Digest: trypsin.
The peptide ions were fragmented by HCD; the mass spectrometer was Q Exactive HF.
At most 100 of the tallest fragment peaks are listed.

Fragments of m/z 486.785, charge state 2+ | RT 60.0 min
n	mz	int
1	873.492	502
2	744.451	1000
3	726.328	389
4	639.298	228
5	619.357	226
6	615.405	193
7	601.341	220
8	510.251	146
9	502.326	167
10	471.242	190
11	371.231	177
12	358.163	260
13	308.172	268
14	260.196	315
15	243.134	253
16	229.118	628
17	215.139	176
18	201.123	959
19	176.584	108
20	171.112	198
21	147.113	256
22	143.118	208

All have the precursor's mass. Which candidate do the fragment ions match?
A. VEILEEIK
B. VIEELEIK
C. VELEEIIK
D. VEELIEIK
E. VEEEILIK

D fits best.

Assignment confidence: 99%
Fragment annotation:
- y1, 147.113
- a2, 201.123
- internal EL-28, 215.139
- b2, 229.118
- internal EL, 243.134
- y2, 260.196
- b3, 358.163
- y3-18, 371.231
- b4, 471.242
- y4, 502.326
- y5, 615.405
- y6, 744.451
- y7, 873.492